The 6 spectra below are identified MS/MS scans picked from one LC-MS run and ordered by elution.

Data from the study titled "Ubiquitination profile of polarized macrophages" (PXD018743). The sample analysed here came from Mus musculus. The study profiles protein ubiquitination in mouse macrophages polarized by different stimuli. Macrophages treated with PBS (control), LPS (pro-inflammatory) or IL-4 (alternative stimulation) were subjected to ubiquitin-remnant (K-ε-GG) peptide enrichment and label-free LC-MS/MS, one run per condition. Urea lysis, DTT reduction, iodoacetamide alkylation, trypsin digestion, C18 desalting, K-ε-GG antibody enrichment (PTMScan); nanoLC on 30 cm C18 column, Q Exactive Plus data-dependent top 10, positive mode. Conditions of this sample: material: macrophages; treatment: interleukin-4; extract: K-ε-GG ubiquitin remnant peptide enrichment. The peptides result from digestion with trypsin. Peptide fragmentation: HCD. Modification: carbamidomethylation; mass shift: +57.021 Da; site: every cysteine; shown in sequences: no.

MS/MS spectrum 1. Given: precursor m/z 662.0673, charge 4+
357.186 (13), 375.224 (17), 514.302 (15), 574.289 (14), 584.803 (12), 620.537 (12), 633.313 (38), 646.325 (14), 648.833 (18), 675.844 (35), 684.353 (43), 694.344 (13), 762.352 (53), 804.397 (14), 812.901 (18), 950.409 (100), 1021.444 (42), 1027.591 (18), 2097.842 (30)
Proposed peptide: RAEAEK(+114.04)QLQQAQEAGMEEEVEK (prob. 90%)
Chemical formula: C107H177N33O43S; Theoretical neutral mass: 2644.2399 Da; Share of listed intensity explained: 78%; Bonds covered: 9 of 21; Taxon: Mus musculus; Measured neutral mass: 2644.240 Da
Peak labels:
mz,ion
357.19,b3
375.22,y3
584.80,b9++
633.31,y5
648.83,b10++
675.84,b11-NH3++
684.35,b11++
762.35,y6
804.40,b13-NH3++
812.90,b13++
950.41,y8
1021.44,y9

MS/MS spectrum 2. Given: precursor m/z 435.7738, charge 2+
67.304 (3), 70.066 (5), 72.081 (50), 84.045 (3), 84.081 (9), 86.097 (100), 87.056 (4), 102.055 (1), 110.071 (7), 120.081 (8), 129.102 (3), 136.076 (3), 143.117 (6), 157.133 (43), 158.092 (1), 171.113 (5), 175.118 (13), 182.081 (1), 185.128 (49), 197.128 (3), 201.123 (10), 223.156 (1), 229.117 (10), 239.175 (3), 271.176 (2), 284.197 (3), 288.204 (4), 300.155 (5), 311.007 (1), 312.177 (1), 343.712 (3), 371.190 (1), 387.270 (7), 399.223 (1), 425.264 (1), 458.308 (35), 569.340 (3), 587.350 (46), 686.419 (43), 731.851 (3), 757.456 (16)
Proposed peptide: LAVEAVLR (prob. 98%)
Chemical formula: C39H71N11O11; Theoretical neutral mass: 869.5335 Da; Share of listed intensity explained: 89%; Bonds covered: 7 of 7; Taxon: Mus musculus; Measured neutral mass: 869.533 Da
Peak labels:
mz,ion
72.08,imm V
84.05,imm E-H2O
86.10,imm L/I
102.06,imm E
143.12,AV-CO internal
157.13,a2
158.09,y1-NH3
171.11,AV internal
175.12,y1
185.13,b2
201.12,VE-CO internal
229.12,VE internal
271.18,y2-NH3
284.20,b3
288.20,y2
300.16,AVE internal
343.71,y6++
371.19,AVEA internal
387.27,y3
399.22,VEAV internal
458.31,y4
569.34,y5-H2O
587.35,y5
686.42,y6
757.46,y7

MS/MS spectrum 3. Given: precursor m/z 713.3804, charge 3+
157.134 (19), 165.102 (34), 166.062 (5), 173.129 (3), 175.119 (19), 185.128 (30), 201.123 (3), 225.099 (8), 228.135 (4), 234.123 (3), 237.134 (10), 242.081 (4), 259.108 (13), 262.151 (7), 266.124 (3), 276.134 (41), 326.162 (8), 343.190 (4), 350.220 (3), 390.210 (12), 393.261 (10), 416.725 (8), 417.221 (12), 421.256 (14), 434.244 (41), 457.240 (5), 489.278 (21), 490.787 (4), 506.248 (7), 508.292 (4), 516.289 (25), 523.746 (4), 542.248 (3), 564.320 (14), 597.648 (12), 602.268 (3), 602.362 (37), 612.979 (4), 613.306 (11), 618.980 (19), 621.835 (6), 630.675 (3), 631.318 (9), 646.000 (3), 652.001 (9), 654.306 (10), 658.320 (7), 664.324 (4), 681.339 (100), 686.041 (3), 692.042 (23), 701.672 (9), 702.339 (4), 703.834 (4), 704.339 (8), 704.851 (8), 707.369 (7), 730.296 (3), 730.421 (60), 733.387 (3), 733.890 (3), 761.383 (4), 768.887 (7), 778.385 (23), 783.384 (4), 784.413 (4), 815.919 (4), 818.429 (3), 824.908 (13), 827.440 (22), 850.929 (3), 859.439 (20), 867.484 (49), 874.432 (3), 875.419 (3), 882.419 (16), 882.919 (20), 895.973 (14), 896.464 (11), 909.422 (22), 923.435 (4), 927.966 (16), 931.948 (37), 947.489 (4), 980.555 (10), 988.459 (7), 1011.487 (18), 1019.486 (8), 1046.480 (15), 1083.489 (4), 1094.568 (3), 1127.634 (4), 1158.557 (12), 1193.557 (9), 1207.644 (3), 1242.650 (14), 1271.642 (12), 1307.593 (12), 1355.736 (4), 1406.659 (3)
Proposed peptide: ALVHSM(+15.99)QIDFIHQLVQSR (prob. 99%)
Chemical formula: C94H152N28O27S; Theoretical neutral mass: 2137.1102 Da; Share of listed intensity explained: 52%; Bonds covered: 15 of 17; Taxon: Mus musculus; Measured neutral mass: 2137.119 Da
Peak labels:
mz,ion
157.13,a2
175.12,y1
185.13,b2
225.10,HS internal
228.14,VQ internal
237.13,VH internal
262.15,y2
266.12,HQ internal
350.22,LVH internal
390.21,y3
393.26,a4
421.26,b4
434.24,y7++
489.28,y4
490.79,y8++
506.25,b9++
508.29,b5
564.32,y9++
602.36,y5
618.98,y15+++
621.84,y10++
652.00,y16+++
692.04,precursor-CH4SO+++
704.85,b12++
707.37,precursor-H2O+++
730.42,y6
733.39,y12-H2O++
733.89,y12-NH3++
768.89,b13++
783.38,b7
815.92,y13++
827.44,y14-CH4SO++
850.93,y14-NH3++
859.44,y14++
867.48,y7
895.97,y15-CH4SO++
896.46,b8
927.97,y15++
947.49,b9-CH4SO
980.56,y8
1011.49,b9
1094.57,b10-CH4SO
1127.63,y9
1158.56,b10
1207.64,b11-CH4SO
1242.65,y10
1271.64,b11
1355.74,y11

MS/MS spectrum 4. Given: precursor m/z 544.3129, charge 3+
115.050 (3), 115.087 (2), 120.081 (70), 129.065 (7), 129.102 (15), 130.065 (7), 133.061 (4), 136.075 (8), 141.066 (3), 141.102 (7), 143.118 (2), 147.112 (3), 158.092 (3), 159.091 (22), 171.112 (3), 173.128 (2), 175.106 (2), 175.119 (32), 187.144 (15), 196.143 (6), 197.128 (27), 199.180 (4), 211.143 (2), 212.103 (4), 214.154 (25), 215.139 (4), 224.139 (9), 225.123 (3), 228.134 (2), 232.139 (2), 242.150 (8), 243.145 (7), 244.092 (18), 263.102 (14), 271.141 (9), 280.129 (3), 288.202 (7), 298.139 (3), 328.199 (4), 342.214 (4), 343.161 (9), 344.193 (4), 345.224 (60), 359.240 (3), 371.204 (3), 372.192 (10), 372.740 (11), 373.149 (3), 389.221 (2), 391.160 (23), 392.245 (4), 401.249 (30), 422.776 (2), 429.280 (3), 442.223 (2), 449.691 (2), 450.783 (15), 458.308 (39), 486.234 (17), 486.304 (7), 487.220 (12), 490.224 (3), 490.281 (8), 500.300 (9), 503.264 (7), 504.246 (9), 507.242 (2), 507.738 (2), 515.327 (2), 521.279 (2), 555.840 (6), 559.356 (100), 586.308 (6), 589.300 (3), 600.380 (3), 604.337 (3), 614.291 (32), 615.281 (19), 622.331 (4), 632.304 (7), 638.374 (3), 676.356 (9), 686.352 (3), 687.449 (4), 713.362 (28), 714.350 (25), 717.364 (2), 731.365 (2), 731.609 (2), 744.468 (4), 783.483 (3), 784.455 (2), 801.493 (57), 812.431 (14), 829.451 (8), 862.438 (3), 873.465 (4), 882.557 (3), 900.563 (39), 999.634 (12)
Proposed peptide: QLFDQVVK(+114.04)TIGLR (prob. 99%)
Chemical formula: C73H123N21O21; Theoretical neutral mass: 1629.9202 Da; Share of listed intensity explained: 77%; Bonds covered: 11 of 12; Measured neutral mass: 1629.917 Da
Peak labels:
mz,ion
120.08,imm F
143.12,IG-CO internal
158.09,y1-NH3
171.11,IG internal
175.12,y1
187.14,TI-CO internal
197.13,TI-H2O internal
214.15,a2
215.14,TI internal
224.14,b2-H2O
225.12,b2-NH3
228.13,QV internal
242.15,b2
244.09,DQ internal
263.10,FD internal
288.20,y2
328.20,y3-NH3
342.21,VK(+114.04) internal
343.16,DQV internal
344.19,K(+114.04)T internal
345.22,y3
371.20,b3-H2O
372.19,b3-NH3
389.22,b3
391.16,FDQ internal
392.25,y6-H2O++
401.25,y6++
450.78,y7++
458.31,y4
486.23,b4-H2O
487.22,b4-NH3
504.25,b4
555.84,y9-NH3++
559.36,y5
614.29,b5-H2O
615.28,b5-NH3
632.30,b5
713.36,b6-H2O
714.35,b6-NH3
731.37,b6
783.48,y6-H2O
801.49,y6
812.43,b7-H2O
882.56,y7-H2O
900.56,y7
999.63,y8

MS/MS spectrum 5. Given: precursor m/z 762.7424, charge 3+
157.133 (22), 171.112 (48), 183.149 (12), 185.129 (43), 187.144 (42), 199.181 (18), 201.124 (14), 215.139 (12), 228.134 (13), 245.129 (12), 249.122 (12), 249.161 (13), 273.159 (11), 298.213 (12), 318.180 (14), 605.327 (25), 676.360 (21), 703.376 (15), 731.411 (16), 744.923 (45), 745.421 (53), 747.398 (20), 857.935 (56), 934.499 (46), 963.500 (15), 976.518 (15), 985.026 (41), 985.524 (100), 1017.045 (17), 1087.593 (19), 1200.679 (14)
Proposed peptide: VAFTGSTEVGHLIQVAAGSSNLK (prob. 90%)
Chemical formula: C100H164N28O33; Theoretical neutral mass: 2285.2016 Da; Share of listed intensity explained: 32%; Bonds covered: 8 of 22; Taxon: Mus musculus; Measured neutral mass: 2285.205 Da
Peak labels:
mz,ion
171.11,b2
318.18,b3
605.33,y6
676.36,y7
747.40,y8
934.50,y19++
976.52,y20-NH3++
985.03,y20++
1087.59,y11
1200.68,y12

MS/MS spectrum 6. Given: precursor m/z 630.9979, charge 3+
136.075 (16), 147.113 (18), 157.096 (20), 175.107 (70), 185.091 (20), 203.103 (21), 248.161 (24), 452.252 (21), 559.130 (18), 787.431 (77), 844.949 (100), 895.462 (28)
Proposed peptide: TTDGYLLRLFCVGFTK (prob. 90%)
Chemical formula: C87H135N21O24S; Theoretical neutral mass: 1889.9710 Da; Share of listed intensity explained: 96%; Bonds covered: 6 of 15; Measured neutral mass: 1889.972 Da
Peak labels:
mz,ion
136.08,imm Y
147.11,y1
157.10,VG internal
175.11,a2
185.09,b2-H2O
203.10,b2
248.16,y2
452.25,y4
787.43,y13++
844.95,y14++
895.46,y15++